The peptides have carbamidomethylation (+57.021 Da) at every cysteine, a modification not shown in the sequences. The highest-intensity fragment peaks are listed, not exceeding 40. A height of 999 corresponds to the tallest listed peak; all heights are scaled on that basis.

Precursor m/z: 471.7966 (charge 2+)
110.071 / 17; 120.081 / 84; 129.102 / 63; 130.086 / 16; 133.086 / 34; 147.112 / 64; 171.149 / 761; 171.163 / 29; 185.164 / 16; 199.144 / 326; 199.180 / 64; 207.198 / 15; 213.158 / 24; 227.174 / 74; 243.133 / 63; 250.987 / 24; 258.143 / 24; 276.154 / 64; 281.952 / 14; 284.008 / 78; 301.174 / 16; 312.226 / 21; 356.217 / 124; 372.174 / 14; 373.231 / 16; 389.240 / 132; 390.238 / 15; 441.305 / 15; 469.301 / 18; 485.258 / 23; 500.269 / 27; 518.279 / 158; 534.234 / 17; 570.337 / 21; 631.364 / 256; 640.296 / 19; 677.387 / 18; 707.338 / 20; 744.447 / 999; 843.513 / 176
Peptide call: VVLLELEK (prob. 0.99)
Modified residues: none; Chemical formula: C44H79N9O13; Mass error: -1.2 ppm; Backbone bonds with an ion: 7 of 7; Taxon: Homo sapiens; Precursor neutral mass: 941.579 Da; Order not fixed by the main ion series: none
Identified fragments: 744.447 (y6) | 171.149 (a2) | 199.144 (b2) | 631.364 (y5) | 843.513 (y7) | 518.279 (y4) | 389.240 (y3) | 356.217 (internal-LLE) | 227.174 (internal-LL) | 276.154 (y2) | 147.112 (y1) | 199.180 (internal-LL-CO) | 243.133 (internal-LE) | 129.102 (y1-H2O) | 500.269 (y4-H2O) | 213.158 (internal-VL) | 258.143 (y2-H2O) | 485.258 (internal-LELE) | 312.226 (b3) | 469.301 (internal-LLEL) | 130.086 (y1-NH3) | 185.164 (internal-VL-CO) | 372.174 (internal-ELE)

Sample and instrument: Sample source (organism): Homo sapiens. Digested with trypsin. Fragmentation mode: HCD.